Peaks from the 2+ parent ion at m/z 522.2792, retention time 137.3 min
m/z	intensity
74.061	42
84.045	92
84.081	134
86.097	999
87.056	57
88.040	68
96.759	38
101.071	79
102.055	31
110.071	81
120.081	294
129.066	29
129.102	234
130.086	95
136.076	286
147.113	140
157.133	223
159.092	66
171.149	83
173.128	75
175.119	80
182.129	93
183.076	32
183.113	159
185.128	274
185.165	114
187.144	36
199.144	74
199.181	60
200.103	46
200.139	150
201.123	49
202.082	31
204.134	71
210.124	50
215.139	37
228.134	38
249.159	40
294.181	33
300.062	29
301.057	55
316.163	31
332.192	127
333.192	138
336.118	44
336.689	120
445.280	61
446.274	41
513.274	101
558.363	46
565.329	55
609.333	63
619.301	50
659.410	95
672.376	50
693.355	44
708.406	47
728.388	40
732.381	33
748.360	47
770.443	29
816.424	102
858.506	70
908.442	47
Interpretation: QVSGPLEWK
Assignment confidence: 98%
Mods: none | Calculated mass: 1042.5447 Da | Precursor error: -0.9 ppm | Matched intensity: 44% | Precursor neutral mass: 1042.544 Da | Residues whose order the peaks leave open: Q1-V2, S3-G4, P5-E7
Fragment matches:
74.061	42	none
84.045	92	imm E-H2O
84.081	134	imm K-NH3
86.097	999	imm L/I
87.056	57	none
88.040	68	none
96.759	38	none
101.071	79	a1+
102.055	31	imm E
110.071	81	none
120.081	294	none
129.066	29	none
129.102	234	y1-H2O+
130.086	95	y1-NH3+
136.076	286	none
147.113	140	y1+
157.133	223	none
159.092	66	imm W
171.149	83	none
173.128	75	none
175.119	80	none
182.129	93	none
183.076	32	none
183.113	159	none
185.128	274	none
185.165	114	none
187.144	36	none
199.144	74	none
199.181	60	none
200.103	46	none
200.139	150	a2+
201.123	49	none
202.082	31	none
204.134	71	none
210.124	50	b2-H2O+
215.139	37	none
228.134	38	b2+
249.159	40	none
294.181	33	none
300.062	29	none
301.057	55	none
316.163	31	y2-NH3+
332.192	127	none
333.192	138	y2+
336.118	44	none
336.689	120	y5++
445.280	61	none
446.274	41	none
513.274	101	precursor-H2O++
558.363	46	none
565.329	55	none
609.333	63	none
619.301	50	none
659.410	95	none
672.376	50	y5+
693.355	44	b7-H2O+
708.406	47	none
728.388	40	none
732.381	33	none
748.360	47	none
770.443	29	none
816.424	102	y7+
858.506	70	none
908.442	47	none
Likely also present: LAAQTLLGAGK [z=2] - 185.13 is b2+ | 204.13 is y2+ | 332.19 is y4+ | 445.28 is y5+ | 558.36 is y6+ | 659.41 is y7+ | 858.51 is y9+

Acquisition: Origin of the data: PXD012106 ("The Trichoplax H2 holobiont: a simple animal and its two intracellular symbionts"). Sample species: Trichoplax sp. H2. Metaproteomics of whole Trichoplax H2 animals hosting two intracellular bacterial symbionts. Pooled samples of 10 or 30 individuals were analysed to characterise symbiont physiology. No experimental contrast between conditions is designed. FASP digestion of pooled Trichoplax (10 or 30 animals), 0.8-3 ug peptide, nanoLC 75 cm C18 column with 460 min gradient, Q Exactive Plus. Conditions of this sample: material: whole animals. Cleaved with trypsin. Ions fragmented via HCD.